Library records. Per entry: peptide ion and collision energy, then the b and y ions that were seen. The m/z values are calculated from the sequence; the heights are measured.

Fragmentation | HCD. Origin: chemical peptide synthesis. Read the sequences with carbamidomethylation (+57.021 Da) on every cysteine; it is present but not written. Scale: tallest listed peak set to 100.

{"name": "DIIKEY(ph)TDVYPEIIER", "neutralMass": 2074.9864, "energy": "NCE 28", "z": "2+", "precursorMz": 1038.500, "mz": [175.119, 229.118, 304.162, 342.202, 417.246, 530.330, 599.340, 756.425, 842.370, 867.903, 919.488, 924.445, 943.417, 980.987, 1018.557, 1058.444, 1133.584, 1157.513, 1234.631, 1320.576, 1477.661, 1606.704, 1734.799], "intensity": [27, 31, 11, 15, 22, 16, 24, 100, 17, 90, 65, 33, 5, 20, 32, 15, 16, 19, 28, 21, 26, 28, 8], "label": ["y1", "b2", "y2", "b3", "y3", "y4", "b5", "y6", "b6", "y13^2", "y7", "y14^2", "b7", "y15^2", "y8", "b8", "y9", "b9", "y10", "b10", "y11", "y12", "y13"]}

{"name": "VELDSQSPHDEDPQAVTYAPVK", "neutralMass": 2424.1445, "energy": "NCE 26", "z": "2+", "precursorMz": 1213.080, "mz": [229.118, 343.234, 414.271, 577.334, 678.382, 759.352, 777.451, 785.381, 833.907, 848.488, 874.392, 877.423, 924.916, 984.969, 993.464, 1042.482, 1073.599, 1099.024, 1108.491, 1188.626, 1237.533, 1317.668, 1352.560, 1432.695, 1569.754, 1648.708, 1666.807, 1747.777, 1753.839], "intensity": [9, 87, 30, 9, 43, 9, 9, 9, 26, 4, 4, 4, 9, 87, 17, 22, 100, 43, 9, 17, 9, 17, 91, 22, 9, 9, 65, 22, 9], "label": ["b2", "y3", "y4", "y5", "y6", "b7", "y7", "y14^2", "y15^2", "y8", "b16^2", "y16^2", "b17^2", "y18^2", "b9", "y19^2", "y10", "y20^2", "b10", "y11", "b11", "y12", "b12", "y13", "y14", "b15", "y15", "b16", "y16"]}

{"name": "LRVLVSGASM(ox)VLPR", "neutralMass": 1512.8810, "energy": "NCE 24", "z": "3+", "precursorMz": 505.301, "mz": [175.119, 270.192, 272.172, 316.183, 334.726, 359.699, 363.237, 385.256, 395.218, 398.756, 423.729, 442.272, 467.245, 482.345, 484.324, 515.789, 516.779, 565.324, 581.413, 621.866, 631.360, 668.445, 718.392, 725.467, 789.429, 796.504, 846.450, 883.536, 933.482, 1030.571, 1032.551, 1129.640], "intensity": [7, 1, 59, 15, 3, 44, 7, 68, 5, 9, 2, 9, 8, 17, 100, 18, 6, 9, 32, 1, 34, 13, 39, 39, 5, 55, 7, 15, 8, 13, 3, 4], "label": ["y1", "b2", "y2", "y5^2", "b6^2", "y6^2", "b7^2", "y3", "y7^2", "b8^2", "y8^2", "b9^2", "y9^2", "b4", "y4", "b10^2", "y10^2", "b11^2", "b5", "b12^2", "y5", "b6", "y6", "b7", "y7", "b8", "y8", "b9", "y9", "b10", "y10", "b11"]}

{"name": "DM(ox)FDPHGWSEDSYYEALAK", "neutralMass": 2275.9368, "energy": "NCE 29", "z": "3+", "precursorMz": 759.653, "mz": [147.113, 218.150, 263.070, 331.234, 402.271, 410.138, 525.165, 531.314, 694.377, 828.370, 857.440, 876.897, 944.472, 1007.945, 1059.499, 1188.542, 1275.574, 1461.653, 1518.675], "intensity": [17, 19, 62, 8, 21, 5, 14, 19, 55, 30, 22, 100, 27, 27, 29, 6, 24, 7, 20], "label": ["y1", "y2", "b2", "y3", "y4", "b3", "b4", "y5", "y6", "y14^2", "y7", "y15^2", "y8", "y17^2", "y9", "y10", "y11", "y12", "y13"]}

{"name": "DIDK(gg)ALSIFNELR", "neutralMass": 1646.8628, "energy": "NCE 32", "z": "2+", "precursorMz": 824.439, "mz": [175.119, 229.118, 288.203, 344.145, 417.246, 531.289, 586.283, 652.870, 657.320, 678.357, 710.383, 766.925, 770.404, 791.441, 857.436, 878.473, 970.520, 991.557, 1062.594, 1304.732, 1419.759], "intensity": [7, 8, 12, 3, 5, 13, 9, 10, 13, 43, 8, 2, 9, 28, 3, 100, 2, 84, 85, 6, 8], "label": ["y1", "b2", "y2", "b3", "y3", "y4", "b4", "y10^2", "b5", "y5", "y11^2", "y12^2", "b6", "y6", "b7", "y7", "b8", "y8", "y9", "y10", "y11"]}

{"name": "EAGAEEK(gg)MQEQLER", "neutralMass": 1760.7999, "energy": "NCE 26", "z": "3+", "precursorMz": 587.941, "mz": [175.119, 201.087, 258.108, 304.162, 417.246, 467.227, 545.304, 588.296, 652.817, 674.347, 717.338, 752.857, 781.367, 802.405, 933.446], "intensity": [10, 9, 10, 13, 20, 3, 27, 100, 13, 43, 20, 8, 37, 25, 13], "label": ["y1", "b2", "b3", "y2", "y3", "y7^2", "y4", "y8^2", "y9^2", "y5", "y10^2", "y11^2", "y12^2", "y6", "y7"]}

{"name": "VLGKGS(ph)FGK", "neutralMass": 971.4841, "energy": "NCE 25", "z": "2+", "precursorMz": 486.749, "mz": [147.113, 204.134, 213.160, 270.181, 351.203, 380.673, 398.276, 437.215, 575.223, 703.317, 760.339, 826.386, 873.423], "intensity": [6, 3, 36, 3, 11, 21, 2, 52, 6, 4, 100, 3, 13], "label": ["y1", "y2", "b2", "b3", "y3", "y7^2", "b4", "y8^2", "y5", "y6", "y7", "b8", "y8"]}

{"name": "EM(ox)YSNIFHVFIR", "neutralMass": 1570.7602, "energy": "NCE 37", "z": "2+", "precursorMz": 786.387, "mz": [175.119, 277.085, 288.203, 409.737, 435.271, 440.149, 466.279, 523.301, 527.181, 534.340, 566.817, 641.224, 648.348, 671.399, 754.308, 818.467, 931.551, 1038.435, 1045.594, 1132.626, 1295.690], "intensity": [40, 38, 12, 5, 48, 5, 3, 4, 1, 40, 5, 1, 2, 71, 2, 100, 30, 2, 34, 45, 31], "label": ["y1", "b2", "y2", "y6^2", "y3", "b3", "y7^2", "y8^2", "b4", "y4", "y9^2", "b5", "y10^2", "y5", "b6", "y6", "y7", "b8", "y8", "y9", "y10"]}

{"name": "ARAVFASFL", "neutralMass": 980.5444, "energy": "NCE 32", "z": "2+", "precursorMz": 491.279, "mz": [132.102, 228.146, 279.170, 299.183, 308.682, 352.198, 366.202, 398.251, 545.319, 616.357, 703.389, 850.457], "intensity": [33, 2, 31, 3, 1, 1, 2, 9, 16, 31, 100, 40], "label": ["y1", "b2", "y2", "b3", "b6^2", "b7^2", "y3", "b4", "b5", "b6", "b7", "b8"]}

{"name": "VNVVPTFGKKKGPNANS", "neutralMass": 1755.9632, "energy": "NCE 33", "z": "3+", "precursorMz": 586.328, "mz": [106.050, 214.119, 220.093, 313.187, 502.226, 559.247, 574.315, 624.838, 673.365, 687.342, 722.899, 772.433, 815.437, 829.455, 943.532, 1000.553, 1147.622, 1248.670, 1345.722], "intensity": [2, 57, 1, 24, 2, 3, 7, 6, 100, 5, 25, 11, 4, 10, 1, 4, 3, 2, 9], "label": ["y1", "b2", "y2", "b3", "y5", "y6", "y11^2", "y12^2", "y13^2", "y7", "y14^2", "y15^2", "y8", "y16^2", "y9", "y10", "y11", "y12", "y13"]}

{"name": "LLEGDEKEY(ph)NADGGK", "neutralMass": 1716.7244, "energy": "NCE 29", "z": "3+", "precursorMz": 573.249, "mz": [147.113, 204.134, 227.175, 261.156, 356.218, 376.183, 447.220, 531.219, 561.263, 595.740, 653.253, 681.764, 746.285, 802.827, 804.292, 933.335, 1061.430, 1190.473], "intensity": [5, 5, 34, 28, 2, 8, 6, 9, 5, 21, 7, 52, 100, 71, 11, 11, 4, 2], "label": ["y1", "y2", "b2", "y3", "b3", "y4", "y5", "y9^2", "y6", "y10^2", "y11^2", "y12^2", "y13^2", "y14^2", "y7", "y8", "y9", "y10"]}

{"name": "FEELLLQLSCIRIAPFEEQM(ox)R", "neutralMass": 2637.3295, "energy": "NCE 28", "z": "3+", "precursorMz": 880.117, "mz": [175.119, 277.118, 406.161, 476.713, 519.245, 579.255, 632.329, 646.824, 703.366, 745.413, 751.905, 783.382, 826.898, 843.966, 873.472, 883.440, 947.469, 952.419, 986.556, 1004.011, 1023.456, 1060.553, 1073.588, 1117.095, 1136.541, 1181.616], "intensity": [3, 35, 38, 6, 27, 2, 22, 7, 6, 11, 4, 14, 42, 1, 6, 45, 69, 18, 5, 100, 3, 48, 2, 19, 1, 22], "label": ["y1", "b2", "b3", "y7^2", "b4", "y4", "b5", "y10^2", "y11^2", "b6", "b12^2", "y12^2", "y13^2", "b14^2", "b7", "y14^2", "y15^2", "y7", "b8", "y16^2", "y8", "y17^2", "b9", "y18^2", "y9", "y19^2"]}

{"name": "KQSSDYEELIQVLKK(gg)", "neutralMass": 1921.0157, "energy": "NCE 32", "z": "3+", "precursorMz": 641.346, "mz": [261.156, 389.251, 484.204, 502.335, 540.746, 546.252, 597.288, 601.403, 709.315, 729.462, 838.358, 842.546, 955.630, 967.400, 1080.484, 1193.568], "intensity": [25, 35, 17, 43, 12, 13, 4, 47, 18, 55, 25, 29, 6, 100, 70, 15], "label": ["y1", "y2", "b8^2", "y3", "b9^2", "b5", "b10^2", "y4", "b6", "y5", "b7", "y6", "y7", "b8", "b9", "b10"]}

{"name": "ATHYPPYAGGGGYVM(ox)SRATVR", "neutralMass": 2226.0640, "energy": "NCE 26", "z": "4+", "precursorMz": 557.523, "mz": [175.119, 285.637, 310.151, 334.164, 366.862, 385.869, 404.877, 415.695, 418.724, 423.884, 442.891, 451.214, 466.570, 468.258, 473.214, 479.725, 508.235, 549.790, 553.275, 570.267, 578.301, 585.626, 606.811, 635.322, 663.833, 699.351, 780.883, 830.383, 901.420, 958.442], "intensity": [2, 4, 3, 17, 2, 1, 4, 6, 4, 3, 5, 7, 5, 16, 7, 4, 2, 8, 5, 8, 15, 2, 26, 38, 100, 42, 5, 17, 6, 2], "label": ["y1", "b5^2", "b3", "b6^2", "y9^3", "y10^3", "y11^3", "b7^2", "y7^2", "y12^3", "y13^3", "b8^2", "y14^3", "y8^2", "b4", "b9^2", "b10^2", "y9^2", "y16^3", "b5", "y10^2", "y17^3", "y11^2", "y12^2", "y13^2", "y14^2", "y15^2", "b7", "b8", "b9"]}